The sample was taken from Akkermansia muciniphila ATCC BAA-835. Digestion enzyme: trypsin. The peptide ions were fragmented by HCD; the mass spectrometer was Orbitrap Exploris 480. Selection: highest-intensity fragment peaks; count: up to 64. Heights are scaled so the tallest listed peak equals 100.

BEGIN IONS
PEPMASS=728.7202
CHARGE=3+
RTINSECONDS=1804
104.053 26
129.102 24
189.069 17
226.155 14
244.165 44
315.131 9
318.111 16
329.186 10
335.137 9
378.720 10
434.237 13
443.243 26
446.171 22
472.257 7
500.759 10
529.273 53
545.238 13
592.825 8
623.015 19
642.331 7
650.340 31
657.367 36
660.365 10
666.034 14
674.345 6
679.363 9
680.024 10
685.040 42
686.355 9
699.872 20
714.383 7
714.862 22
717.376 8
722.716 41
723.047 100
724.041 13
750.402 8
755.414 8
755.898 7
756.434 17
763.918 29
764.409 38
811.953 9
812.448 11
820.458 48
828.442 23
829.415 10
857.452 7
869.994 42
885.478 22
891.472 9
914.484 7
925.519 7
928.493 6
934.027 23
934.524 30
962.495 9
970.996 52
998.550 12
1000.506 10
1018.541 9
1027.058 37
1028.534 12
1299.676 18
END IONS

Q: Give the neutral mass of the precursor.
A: The calculation (m/z − 1.00728) × 3 returns 2183.139 Da.

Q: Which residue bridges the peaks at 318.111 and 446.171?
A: Between the peaks lies a gap of 128.060, matching glutamine (Q), for which the residue mass is 128.059.

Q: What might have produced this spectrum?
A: MGEQVLKRLEDEVKGGGNPK, very high, 99%

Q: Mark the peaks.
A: 244.165: y2 +PK | 472.257: y5 +GGN | 529.273: y6 +G | 657.367: y7 +K | 329.186: y7++ | 756.434: y8 +V | 378.720: y8++ | 885.478: y9 +E | 443.243: y9++ | 1000.506: y10 +D | 500.759: y10++ | 699.872: y13++ +RLE | 763.918: y14++ +K | 820.458: y15++ +L | 869.994: y16++ +V | 934.027: y17++ +Q | 623.015: y17+++ | 998.550: y18++ +E | 666.034: y18+++ | 1027.058: y19++ +G | 685.040: y19+++ | 189.069: b2 +MG | 318.111: b3 +E | 446.171: b4 +Q | 545.238: b5 +V | 592.825: b10++ | 1299.676: b11 +D | 650.340: b11++ | 714.862: b12++ +E | 828.442: b14++ +VK | 970.996: b18++ | 129.102: y1-H2O | 226.155: y2-H2O | 434.237: y9-H2O++ | 811.953: y15-NH3++ | 925.519: y17-NH3++ | 1018.541: y19-NH3++ | 722.716: p-H2O+++ | 723.047: p-NH3+++ | 315.131: int GEQ | 104.053: imm(M) | 812.448: y15-NH3++ iso1 | 934.524: y17++ iso1